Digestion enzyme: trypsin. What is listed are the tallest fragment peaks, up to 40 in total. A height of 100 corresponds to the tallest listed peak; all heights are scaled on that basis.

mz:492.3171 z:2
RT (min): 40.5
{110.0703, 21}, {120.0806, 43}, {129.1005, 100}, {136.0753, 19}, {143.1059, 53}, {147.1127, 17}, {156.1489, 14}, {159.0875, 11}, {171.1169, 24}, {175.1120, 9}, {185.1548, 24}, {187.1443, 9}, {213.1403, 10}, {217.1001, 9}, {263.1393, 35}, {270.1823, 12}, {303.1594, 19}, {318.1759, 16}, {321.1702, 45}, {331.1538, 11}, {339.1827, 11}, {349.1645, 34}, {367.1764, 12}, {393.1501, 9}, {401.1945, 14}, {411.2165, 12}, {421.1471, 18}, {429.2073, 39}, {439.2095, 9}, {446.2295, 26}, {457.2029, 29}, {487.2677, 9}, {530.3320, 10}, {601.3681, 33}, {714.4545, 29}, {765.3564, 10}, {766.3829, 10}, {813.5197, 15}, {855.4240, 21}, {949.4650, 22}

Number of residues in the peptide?
It contains 10 residues.

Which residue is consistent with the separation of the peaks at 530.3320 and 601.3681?
Between the peaks lies a gap of 71.0361, matching alanine (A), for which the residue mass is 71.0371.

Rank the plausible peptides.
GIVIALVGNK - 99%

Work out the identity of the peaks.
y(6)	601.3681
y(7)	714.4545
y(1)	147.1127
y(3)	318.1759
y(8)	813.5197
b(3)	270.1823
y(5)	530.3320

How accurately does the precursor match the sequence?
The m/z calculates to 492.3160, so the error is +2.2 ppm.

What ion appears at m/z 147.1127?
The peak at m/z 147.1127 is the ion y(1), which here means the last residue (K), charge 1+.